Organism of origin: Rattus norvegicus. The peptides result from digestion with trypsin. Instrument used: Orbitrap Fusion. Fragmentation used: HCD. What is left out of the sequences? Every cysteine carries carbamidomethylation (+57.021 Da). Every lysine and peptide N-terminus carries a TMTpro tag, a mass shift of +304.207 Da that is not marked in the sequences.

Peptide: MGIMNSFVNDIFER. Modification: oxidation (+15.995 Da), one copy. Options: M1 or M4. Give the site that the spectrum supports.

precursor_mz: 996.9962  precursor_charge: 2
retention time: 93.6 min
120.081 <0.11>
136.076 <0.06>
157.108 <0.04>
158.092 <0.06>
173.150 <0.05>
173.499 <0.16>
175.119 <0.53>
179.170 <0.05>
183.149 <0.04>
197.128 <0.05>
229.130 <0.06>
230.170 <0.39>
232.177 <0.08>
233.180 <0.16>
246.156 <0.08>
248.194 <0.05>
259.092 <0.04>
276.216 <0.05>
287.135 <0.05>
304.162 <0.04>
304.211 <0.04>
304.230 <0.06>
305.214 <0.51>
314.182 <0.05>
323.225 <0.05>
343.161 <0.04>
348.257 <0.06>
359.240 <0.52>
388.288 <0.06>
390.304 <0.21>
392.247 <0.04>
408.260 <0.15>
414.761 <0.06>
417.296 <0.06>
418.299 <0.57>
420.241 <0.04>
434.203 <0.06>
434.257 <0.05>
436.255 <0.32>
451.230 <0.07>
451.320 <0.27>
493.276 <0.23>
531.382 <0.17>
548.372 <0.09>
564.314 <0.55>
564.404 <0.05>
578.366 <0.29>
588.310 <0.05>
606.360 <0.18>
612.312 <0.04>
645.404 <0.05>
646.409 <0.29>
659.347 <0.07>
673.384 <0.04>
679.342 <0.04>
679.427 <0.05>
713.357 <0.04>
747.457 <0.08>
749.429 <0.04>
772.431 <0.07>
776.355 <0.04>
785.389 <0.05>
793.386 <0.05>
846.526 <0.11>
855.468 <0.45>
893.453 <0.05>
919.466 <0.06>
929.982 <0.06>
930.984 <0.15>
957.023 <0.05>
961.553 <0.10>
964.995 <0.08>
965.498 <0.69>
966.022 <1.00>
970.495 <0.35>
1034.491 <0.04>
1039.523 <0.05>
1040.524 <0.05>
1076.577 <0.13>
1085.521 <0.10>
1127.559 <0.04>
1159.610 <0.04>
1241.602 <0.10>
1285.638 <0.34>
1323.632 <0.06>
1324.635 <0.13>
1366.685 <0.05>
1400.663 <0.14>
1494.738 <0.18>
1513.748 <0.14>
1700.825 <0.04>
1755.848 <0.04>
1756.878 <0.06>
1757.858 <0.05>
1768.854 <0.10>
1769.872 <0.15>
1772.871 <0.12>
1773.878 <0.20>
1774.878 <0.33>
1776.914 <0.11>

It is M4, and not M1, that fits b1 at 436.255, b2 at 493.276 and b3 at 606.360. Site = M4; peptide = MGIM[Oxidation]NSFVNDIFER.

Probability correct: 0.99
Fragment assignments: imm F = 120.081 | y1-H2O = 157.108 | y1-NH3 = 158.092 | y1 = 175.119 | y2-NH3 = 287.135 | y2 = 304.162 | intact tag = 305.214 | int. NDI = 343.161 | a1 = 408.260 | y3-NH3 = 434.203 | b1 = 436.255 | y3 = 451.230 | b2 = 493.276 | y4 = 564.314 | a3 = 578.366 | b3 = 606.360 | y5 = 679.342 | y6-NH3 = 776.355 | y6 = 793.386 | precursor-CH4SO 2+ = 964.995 | y8 = 1039.523 | y8 isotope = 1040.524 | y11-CH4SO = 1323.632